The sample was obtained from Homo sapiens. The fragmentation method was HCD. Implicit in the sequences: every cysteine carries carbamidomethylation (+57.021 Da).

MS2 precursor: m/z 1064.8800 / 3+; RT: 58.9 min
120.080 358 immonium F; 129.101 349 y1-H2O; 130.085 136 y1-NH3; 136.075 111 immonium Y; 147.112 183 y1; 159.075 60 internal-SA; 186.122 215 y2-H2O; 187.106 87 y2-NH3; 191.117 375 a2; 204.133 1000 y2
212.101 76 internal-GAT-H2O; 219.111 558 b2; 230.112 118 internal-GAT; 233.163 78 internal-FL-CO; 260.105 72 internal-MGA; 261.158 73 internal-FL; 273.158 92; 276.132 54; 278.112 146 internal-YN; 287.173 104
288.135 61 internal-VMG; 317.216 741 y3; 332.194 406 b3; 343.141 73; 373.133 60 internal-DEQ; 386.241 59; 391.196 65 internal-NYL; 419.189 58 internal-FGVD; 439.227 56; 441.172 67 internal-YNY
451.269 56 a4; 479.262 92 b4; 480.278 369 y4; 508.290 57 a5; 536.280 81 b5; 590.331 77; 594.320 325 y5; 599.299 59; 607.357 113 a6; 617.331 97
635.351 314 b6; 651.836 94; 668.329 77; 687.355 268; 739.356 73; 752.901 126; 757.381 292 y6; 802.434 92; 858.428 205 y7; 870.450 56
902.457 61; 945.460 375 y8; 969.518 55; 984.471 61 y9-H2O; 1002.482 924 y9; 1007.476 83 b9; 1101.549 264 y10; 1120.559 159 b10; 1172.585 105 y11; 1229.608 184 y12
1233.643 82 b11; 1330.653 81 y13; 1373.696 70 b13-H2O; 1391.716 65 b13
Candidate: AFLFGVDEQLLSALVMGATGAVGSTYNYLGK
Assignment confidence: 0.90
Mods: none | Calculated monoisotopic mass: 3191.6213 Da | Precursor neutral mass: 3191.618 Da | Residues whose order the peaks leave open: A1-F2, D7-Q9, S12-A13, L14-A18